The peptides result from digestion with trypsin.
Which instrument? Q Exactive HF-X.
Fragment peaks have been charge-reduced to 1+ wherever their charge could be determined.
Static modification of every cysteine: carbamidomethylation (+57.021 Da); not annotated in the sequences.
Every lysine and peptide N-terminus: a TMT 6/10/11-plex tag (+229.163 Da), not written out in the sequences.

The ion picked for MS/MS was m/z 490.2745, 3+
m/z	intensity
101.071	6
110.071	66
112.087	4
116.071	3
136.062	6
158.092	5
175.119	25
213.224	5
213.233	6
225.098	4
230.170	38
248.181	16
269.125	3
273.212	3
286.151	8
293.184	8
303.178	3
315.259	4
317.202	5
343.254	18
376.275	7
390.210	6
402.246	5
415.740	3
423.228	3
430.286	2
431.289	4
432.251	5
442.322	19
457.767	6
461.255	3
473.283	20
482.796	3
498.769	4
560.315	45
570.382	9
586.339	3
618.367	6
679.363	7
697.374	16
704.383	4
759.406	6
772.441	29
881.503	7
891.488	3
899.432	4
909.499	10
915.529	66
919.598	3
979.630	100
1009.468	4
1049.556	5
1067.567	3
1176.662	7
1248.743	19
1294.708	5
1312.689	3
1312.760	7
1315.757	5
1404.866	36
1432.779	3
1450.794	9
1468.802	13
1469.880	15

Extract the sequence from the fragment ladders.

Given a precursor m/z of 490.2745 and a charge of 3+, the neutral mass equals 1467.802 Da.

Stepping through the y ions from the C-terminus, beginning from water plus a proton (19.018):
y1 175.119: +156.101 = R
y2 303.178: +128.059 = Q
y3 402.246: +99.068 = V
y4 473.283: +71.037 = A
y5 560.315: +87.032 = S
y6 697.374: +137.059 = H
y8 899.432: +202.058 = maybe A + M, or D + S; order not shown
Step from the final y ion to the whole peptide (MH+): 569.38 = a gap, left open

The b series is read from the N-terminus and starts from a proton (1.007):
b1 343.254: +342.247 = L/I with the terminal +229.16
b2 442.322: +99.068 = V
b3 570.382: +128.060 = Q
b5 772.441: +202.059 = maybe A + M, or D + S; order not shown
b6 909.499: +137.058 = H
b8 1067.567: +158.068 = maybe A + S, or G + T; order not shown
The last b ion falls 383.23 short of MH+ minus water, which corresponds to a gap, left open

From these steps alone: LVQ[gap 202.059]HSAVQR. Mass does not tell L from I, so L stands for either.

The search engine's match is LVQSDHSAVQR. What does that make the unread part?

202.059 = SD (calculated 202.059)
Whole peptide: calculated 1467.800 Da, measured 1467.802.

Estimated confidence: 0.99
Annotated peaks: 101.071 (immonium Q), 110.071 (immonium H), 112.087 (immonium R-NH3), 158.092 (y1-NH3), 175.119 (y1), 225.098 (HS internal), 230.170 (tag ion), 286.151 (y2-NH3), 303.178 (y2), 315.259 (a1), 343.254 (b1), 402.246 (y3), 442.322 (b2), 473.283 (y4), 498.769 (b7++), 560.315 (y5), 570.382 (b3), 679.363 (y6-H2O), 697.374 (y6), 772.441 (b5), 881.503 (a6), 891.488 (b6-H2O), 899.432 (y8), 909.499 (b6), 1049.556 (b8-H2O), 1067.567 (b8), 1468.802 (prec)